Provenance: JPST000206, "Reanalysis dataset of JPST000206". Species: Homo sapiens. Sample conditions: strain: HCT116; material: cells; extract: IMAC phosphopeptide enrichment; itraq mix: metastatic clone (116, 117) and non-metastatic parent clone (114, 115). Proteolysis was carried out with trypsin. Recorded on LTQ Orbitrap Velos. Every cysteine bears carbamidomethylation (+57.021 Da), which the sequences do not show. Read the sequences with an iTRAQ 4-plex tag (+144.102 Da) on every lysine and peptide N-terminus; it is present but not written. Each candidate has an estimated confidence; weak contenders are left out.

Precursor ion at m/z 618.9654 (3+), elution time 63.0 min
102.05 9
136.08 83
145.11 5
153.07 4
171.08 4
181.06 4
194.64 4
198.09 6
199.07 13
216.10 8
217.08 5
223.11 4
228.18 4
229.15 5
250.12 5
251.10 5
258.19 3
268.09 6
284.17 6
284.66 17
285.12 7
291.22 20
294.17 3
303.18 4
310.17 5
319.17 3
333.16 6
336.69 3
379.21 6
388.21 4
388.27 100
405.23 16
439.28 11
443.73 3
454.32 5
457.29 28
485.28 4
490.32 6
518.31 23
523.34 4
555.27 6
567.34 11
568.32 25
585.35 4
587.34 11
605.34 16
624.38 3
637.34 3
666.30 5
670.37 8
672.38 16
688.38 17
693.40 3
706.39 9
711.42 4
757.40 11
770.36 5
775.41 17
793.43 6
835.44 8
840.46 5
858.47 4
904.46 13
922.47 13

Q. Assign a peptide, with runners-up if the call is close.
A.
- LM(+15.99)LSTSEYSQS(+79.97)PK (high)

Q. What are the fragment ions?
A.
102.05 imm(E)
136.08 imm(Y)
194.64 y2++
198.09 int. SQ-H2O
199.07 int. SE-H2O
216.10 int. SQ
217.08 int. SE
223.11 int. YS-CO
229.15 y3-H3PO4++
251.10 int. YS
258.19 b1
291.22 y1
333.16 y4-H2O++
336.69 y5-H3PO4++
388.27 y2
405.23 b2
454.32 b3-CH4SO
457.29 y3-H3PO4
490.32 a3
518.31 b3
555.27 y3
585.35 y4-H3PO4
587.34 b4-H2O
605.34 b4
666.30 y4-NH3
672.38 y5-H3PO4
688.38 b5-H2O
706.39 b5
770.36 y5
775.41 b6-H2O
793.43 b6
835.44 y6-H3PO4
858.47 b7-CH4SO
904.46 b7-H2O
922.47 b7

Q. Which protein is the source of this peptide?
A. TP53-binding protein 1 (TP53BP1, Q12888), residues 515 to 527.

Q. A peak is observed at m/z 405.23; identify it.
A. What appears at m/z 405.23 is b2, namely the first 2 residues (LM), charge 1+.

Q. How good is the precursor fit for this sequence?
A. Since the calculated m/z is 618.9648, the error works out to +1.0 ppm.